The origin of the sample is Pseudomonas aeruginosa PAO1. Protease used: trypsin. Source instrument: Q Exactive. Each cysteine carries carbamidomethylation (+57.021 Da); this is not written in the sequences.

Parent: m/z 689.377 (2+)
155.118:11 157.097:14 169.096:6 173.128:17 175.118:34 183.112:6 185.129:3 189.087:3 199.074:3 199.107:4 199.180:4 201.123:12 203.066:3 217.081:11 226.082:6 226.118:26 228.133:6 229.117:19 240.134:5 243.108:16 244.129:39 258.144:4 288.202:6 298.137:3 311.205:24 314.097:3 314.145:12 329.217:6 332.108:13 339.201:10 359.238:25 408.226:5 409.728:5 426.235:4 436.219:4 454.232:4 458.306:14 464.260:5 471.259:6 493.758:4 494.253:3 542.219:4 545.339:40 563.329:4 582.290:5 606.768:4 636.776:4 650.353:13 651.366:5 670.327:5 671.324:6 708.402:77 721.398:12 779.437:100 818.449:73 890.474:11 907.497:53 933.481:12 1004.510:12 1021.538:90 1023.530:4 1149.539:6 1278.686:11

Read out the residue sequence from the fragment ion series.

Precursor: m/z 689.377; charge: 2+; neutral mass: 1376.739 Da.

y ladder, starting at 19.018 for water plus a proton, read from the C-terminus:
y1 175.118: +156.100 = R
y2 288.202: +113.084 = L/I
y3 359.238: +71.036 = A
y4 458.306: +99.068 = V
y5 545.339: +87.033 = S
y6 708.402: +163.063 = Y
y7 779.437: +71.035 = A
y8 907.497: +128.060 = Q
y9 1021.538: +114.041 = N
y ion 1278.686: +257.148 = perhaps E + K, or R + T (order unknown)
From the final y ion to the whole peptide (MH+): 99.06 = V

Reading the b ions from the N-terminus, with a proton (1.007) as the start:
b ion 157.097: +156.090 = perhaps R, or G + V (order unknown)
b ion 244.129: +87.032 = S
b ion 471.259: +227.130 = perhaps A + R, or L/I + N, or Q + V (order unknown)

From b 157.097, y 1278.686 and the neutral mass: 57.03 = G
From b 244.129, y 1021.538 and the neutral mass: 113.09 = L/I

The matching sequence is VGSINQAYSVAIR, which has a calculated mass of 1376.741 Da. Telling L from I takes more than these masses.

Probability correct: 99%
Labelled peaks: 175.12 (y(1)), 288.20 (y(2)), 359.24 (y(3)), 458.31 (y(4)), 545.34 (y(5)), 708.40 (y(6)), 779.44 (y(7)), 907.50 (y(8)), 1021.54 (y(9)), 1278.69 (y(12)), 157.10 (b(2)), 244.13 (b(3)), 471.26 (b(5)), 890.47 (y(8)-NH3), 1004.51 (y(9)-NH3), 226.12 (b(3)-H2O), 339.20 (b(4)-H2O), 454.23 (b(5)-NH3), 582.29 (b(6)-NH3), 173.13 (int. SI-CO), 183.11 (int. SI-H2O), 185.13 (int. AI), 201.12 (int. SI), 228.13 (int. IN), 240.13 (int. GSI-H2O), 243.11 (int. NQ), 258.14 (int. GSI), 314.15 (int. NQA)